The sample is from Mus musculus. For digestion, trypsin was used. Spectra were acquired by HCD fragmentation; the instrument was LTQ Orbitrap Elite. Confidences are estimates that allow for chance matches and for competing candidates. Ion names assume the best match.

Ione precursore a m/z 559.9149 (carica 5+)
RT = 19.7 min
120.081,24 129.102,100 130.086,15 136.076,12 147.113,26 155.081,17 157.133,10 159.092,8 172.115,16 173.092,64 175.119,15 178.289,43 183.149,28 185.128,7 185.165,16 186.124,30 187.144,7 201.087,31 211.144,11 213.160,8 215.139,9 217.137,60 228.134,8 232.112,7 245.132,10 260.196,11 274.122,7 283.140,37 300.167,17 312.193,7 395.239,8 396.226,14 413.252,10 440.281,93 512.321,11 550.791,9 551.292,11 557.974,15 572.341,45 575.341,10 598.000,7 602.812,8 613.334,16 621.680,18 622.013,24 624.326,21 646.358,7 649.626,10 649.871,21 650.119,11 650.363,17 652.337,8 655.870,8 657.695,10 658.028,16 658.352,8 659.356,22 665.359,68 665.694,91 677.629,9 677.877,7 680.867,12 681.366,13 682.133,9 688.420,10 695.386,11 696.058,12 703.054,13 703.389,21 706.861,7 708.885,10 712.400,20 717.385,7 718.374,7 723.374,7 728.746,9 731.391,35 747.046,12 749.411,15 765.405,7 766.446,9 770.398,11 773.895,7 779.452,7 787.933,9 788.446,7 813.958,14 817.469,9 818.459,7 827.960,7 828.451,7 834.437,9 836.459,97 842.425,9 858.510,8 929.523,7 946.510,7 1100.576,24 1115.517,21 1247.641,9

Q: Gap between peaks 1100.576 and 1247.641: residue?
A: The residue matching the gap of 147.065 is phenylalanine (F), residue mass 147.068.

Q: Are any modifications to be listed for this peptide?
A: None to report.

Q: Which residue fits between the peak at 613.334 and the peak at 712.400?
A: For a gap of 99.066, the match is valine (V), with residue mass 99.068.

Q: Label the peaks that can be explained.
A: y1 +K (147.11); y2 +I (260.20); y5 +PTN (572.34); y9 (1100.58); y9++ (550.79); y10 +F (1247.64); y10++ (624.33); y11++ +I (680.87); y12++ +T (731.39); y13++ +I (787.93); y14++ +P (836.46); y14+++ (557.97); y17+++ +NGK (657.70); y18+++ +I (695.39); b2 +AE (201.09); b6 (613.33); b7 +V (712.40); y1-H2O (129.10); y1-NH3 (130.09); b15-NH3++ (766.45); a2 (173.09); int NGK (300.17); int PIT (312.19); int NGKL (413.25); imm. F (120.08); y9++ isotope (551.29); y17+++ isotope (658.03); y11++ isotope (681.37)

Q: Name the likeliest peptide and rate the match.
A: {"AENGKLVINGKPITIFQERDPTNIK": "99%"}

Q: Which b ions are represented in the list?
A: b2, b6 and b7.

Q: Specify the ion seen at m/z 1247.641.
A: The peak at m/z 1247.641 is assigned to y10, which represents the last 10 residues (FQERDPTNIK), charge 1+.

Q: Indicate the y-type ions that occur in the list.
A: y1, y2, y5, y9, y10, y11, y12, y13, y14, y17 and y18.